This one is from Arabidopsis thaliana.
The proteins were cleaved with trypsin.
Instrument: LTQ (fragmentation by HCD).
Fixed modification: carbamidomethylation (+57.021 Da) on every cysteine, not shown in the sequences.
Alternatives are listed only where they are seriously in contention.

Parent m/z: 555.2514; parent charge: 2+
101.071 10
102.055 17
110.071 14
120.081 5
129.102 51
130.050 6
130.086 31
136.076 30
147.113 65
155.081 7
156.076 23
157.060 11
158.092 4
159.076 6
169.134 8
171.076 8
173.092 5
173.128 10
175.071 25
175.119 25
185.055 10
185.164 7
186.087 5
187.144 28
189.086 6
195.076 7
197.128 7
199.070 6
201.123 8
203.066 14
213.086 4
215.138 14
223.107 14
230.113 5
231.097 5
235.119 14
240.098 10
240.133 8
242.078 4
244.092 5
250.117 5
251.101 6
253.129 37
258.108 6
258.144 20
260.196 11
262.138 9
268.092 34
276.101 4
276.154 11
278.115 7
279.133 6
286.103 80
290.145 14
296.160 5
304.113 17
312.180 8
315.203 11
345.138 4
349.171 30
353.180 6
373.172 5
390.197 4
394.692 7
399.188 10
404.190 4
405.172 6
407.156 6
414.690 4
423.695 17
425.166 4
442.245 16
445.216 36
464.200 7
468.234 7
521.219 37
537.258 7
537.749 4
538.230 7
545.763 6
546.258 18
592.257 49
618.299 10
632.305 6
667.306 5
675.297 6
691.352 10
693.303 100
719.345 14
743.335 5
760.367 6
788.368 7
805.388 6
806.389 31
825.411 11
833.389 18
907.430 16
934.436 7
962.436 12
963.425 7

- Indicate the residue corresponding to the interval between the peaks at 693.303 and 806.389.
  The spacing comes out at 113.086. That corresponds to leucine or isoleucine (L/I), residue mass 113.084.

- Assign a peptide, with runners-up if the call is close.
  DSTLTAGDSDK 99%

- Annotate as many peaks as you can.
  129.10,y1-H2O+
130.09,y1-NH3+
147.11,y1+
155.08,internal-TA-H2O
171.08,internal-ST-H2O
173.09,internal-TA
175.07,a2+
185.06,b2-H2O+
187.14,internal-TL-CO
189.09,internal-ST
197.13,internal-TL-H2O
203.07,b2+
215.14,internal-TL
230.11,internal-TAG
244.09,internal-AGD
262.14,y2+
286.10,b3-H2O+
304.11,b3+
345.14,internal-TAGD
349.17,y3+
394.69,y8-H2O++
399.19,b4-H2O+
445.22,y9-H2O++
464.20,y4+
521.22,y5+
592.26,y6+
675.30,y7-H2O+
693.30,y7+
806.39,y8+
907.43,y9+

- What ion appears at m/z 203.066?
  The signal at m/z 203.066 corresponds to b2+, namely the first 2 residues (DS), charge 1+.